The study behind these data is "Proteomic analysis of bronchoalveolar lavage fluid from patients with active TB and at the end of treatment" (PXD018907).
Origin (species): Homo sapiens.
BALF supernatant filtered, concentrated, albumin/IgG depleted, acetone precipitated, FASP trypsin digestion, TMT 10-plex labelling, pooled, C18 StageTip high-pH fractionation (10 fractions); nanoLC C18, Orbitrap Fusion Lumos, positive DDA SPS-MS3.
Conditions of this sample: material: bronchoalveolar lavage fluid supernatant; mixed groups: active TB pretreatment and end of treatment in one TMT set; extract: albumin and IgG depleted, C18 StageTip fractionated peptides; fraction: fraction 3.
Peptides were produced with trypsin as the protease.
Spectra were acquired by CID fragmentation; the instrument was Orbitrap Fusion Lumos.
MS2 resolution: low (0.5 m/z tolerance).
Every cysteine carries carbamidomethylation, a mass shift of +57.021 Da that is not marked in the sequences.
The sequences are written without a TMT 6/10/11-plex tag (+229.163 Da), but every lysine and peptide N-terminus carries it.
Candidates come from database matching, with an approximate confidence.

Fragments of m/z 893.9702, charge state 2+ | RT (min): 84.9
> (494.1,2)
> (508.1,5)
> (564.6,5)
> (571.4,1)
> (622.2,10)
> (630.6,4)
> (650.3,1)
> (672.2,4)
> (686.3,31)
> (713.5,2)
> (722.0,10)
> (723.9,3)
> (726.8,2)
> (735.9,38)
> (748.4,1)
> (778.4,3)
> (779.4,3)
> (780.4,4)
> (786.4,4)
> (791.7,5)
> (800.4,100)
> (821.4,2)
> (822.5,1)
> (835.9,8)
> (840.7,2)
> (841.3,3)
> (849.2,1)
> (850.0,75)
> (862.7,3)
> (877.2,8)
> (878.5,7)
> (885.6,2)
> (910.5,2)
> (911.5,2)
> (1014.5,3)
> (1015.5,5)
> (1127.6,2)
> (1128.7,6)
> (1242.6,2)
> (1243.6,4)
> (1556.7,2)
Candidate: AYWQVHLDQVEVA, 99%
PTMs: only the fixed ones | Chemical formula: C80[13C]4H124N19[15N]O23 | Matched intensity: 53% | Backbone bonds with an ion: 9 of 12 | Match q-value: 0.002 | Organism: Homo sapiens | Observed mass: 1785.926 Da | Termini: one end was not made by the enzyme | Residues the ladder does not order: A1-W3, V12-A13
Explained peaks:
622.2,a3
650.3,b3
686.3,b9(2+)
735.9,b10(2+)
778.4,b4
800.4,b11(2+)
877.2,b5
1014.5,b6
1127.6,b7
1242.6,b8